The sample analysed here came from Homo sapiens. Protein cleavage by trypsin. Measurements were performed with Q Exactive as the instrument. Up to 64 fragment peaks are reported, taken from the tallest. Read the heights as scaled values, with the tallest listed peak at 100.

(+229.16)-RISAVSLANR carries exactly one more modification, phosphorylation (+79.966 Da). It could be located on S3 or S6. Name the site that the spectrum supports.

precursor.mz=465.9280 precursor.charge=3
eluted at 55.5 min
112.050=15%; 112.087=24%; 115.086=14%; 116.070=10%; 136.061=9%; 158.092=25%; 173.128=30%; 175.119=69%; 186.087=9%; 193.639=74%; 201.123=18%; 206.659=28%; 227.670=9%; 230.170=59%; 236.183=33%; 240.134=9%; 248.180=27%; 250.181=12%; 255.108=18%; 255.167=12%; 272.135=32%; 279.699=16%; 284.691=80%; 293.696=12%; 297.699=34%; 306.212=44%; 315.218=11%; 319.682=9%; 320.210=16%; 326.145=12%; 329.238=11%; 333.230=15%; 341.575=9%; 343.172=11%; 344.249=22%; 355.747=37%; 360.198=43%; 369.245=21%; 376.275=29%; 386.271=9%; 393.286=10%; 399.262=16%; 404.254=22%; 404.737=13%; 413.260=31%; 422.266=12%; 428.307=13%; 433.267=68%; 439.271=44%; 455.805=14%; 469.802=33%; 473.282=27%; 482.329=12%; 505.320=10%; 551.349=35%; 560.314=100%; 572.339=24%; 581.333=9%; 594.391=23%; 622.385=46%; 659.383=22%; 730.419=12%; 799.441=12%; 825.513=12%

Ion(s) y5 at 560.314, y6 at 659.383 and y7 at 730.419: match for S3, no match for S6. The modification lies on S3, hence (+229.16)-RIS(+79.97)AVSLANR.

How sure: high, 99%
Peak annotations: y5 at 560.31 | b3-H3PO4++ at 284.69 | b1++ at 193.64 | y1 at 175.12 | precursor-H3PO4+++ at 433.27 | cleaved tag at 230.17 | y3 at 360.20 | b7-H3PO4++ at 469.80 | y2-NH3 at 272.14 | b6-H3PO4++ at 413.26 | internal SL-CO at 173.13 | y4 at 473.28 | y1-NH3 at 158.09 | Imm-R-NH3 at 112.09 | y6 at 659.38 | internal SL at 201.12 | b4-H3PO4++ at 320.21 | y8-H3PO4 at 799.44 | b6-H3PO4 at 825.51 | y7 at 730.42 | b2-NH3 at 482.33 | b2++ at 250.18 | y3-NH3 at 343.17 | b8-H3PO4++ at 505.32 | internal AN at 186.09 | b1 at 386.27